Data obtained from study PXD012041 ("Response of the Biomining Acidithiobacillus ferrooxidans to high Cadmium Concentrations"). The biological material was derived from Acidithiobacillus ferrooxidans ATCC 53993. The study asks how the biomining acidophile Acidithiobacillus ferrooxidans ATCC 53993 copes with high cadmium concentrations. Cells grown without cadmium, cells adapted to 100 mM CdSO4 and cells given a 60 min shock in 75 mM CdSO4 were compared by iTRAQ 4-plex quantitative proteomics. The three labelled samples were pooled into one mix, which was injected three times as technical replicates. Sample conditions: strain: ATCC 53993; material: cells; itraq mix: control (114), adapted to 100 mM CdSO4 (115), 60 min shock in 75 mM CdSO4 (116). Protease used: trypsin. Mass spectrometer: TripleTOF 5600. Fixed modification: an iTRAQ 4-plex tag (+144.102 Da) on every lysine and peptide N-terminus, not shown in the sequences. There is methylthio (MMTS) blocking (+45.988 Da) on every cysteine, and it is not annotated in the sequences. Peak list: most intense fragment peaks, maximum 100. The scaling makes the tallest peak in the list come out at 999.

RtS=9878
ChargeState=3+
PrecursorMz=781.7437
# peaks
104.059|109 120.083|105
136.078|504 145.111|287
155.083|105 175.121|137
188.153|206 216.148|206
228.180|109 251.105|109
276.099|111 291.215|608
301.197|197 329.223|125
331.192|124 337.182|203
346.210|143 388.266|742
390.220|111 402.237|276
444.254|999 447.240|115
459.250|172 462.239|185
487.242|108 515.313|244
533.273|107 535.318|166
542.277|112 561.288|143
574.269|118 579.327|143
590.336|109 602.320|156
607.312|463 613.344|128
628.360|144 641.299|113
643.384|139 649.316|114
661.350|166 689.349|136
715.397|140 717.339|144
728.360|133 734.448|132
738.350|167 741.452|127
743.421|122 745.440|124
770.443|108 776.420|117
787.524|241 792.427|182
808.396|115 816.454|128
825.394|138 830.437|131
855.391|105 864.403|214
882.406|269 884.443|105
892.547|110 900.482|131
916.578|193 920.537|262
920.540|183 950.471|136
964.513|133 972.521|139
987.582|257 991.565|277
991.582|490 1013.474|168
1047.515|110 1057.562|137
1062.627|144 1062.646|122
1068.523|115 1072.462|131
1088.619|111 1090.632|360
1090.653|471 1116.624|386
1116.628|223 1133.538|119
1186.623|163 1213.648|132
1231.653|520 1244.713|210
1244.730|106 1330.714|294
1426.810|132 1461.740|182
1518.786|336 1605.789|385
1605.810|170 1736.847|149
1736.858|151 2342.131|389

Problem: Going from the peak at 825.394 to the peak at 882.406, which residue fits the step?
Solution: They sit 57.012 apart, and that matches glycine (G) (residue mass 57.021).

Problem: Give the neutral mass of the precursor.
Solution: 2342.209 Da = 3 × (m/z − 1.00728).

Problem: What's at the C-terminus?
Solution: Arginine [R].

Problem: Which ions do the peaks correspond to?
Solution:
y1 +R	175.121
y4 +AGV	402.237
y6 +KL	787.524
y7 +E	916.578
y8 +A	987.582
y9 +E	1116.628
y10 +D	1231.653
y11 +V	1330.714
y13 +GM	1518.786
y14 +S	1605.810
y15 +M	1736.858
y16^2 +Y	950.471
b1 +A	216.148
b2 +L	329.223
b3 +D	444.254
b4 +Y	607.312
b5 +M	738.350
b6 +S	825.394
b7 +G	882.406
b8 +M	1013.474
y10-H2O	1213.648
b7-H2O	864.403
a1	188.153
internal MSG	276.099
internal EAEK	602.320
immonium Y	136.078

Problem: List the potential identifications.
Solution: ALDYMSGMVDEAEKLAGVR (confidence 90%)

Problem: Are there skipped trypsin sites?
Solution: Number missed: 1, directly after K14.

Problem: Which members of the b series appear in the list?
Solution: b1, b2, b3, b4, b5, b6, b7 and b8.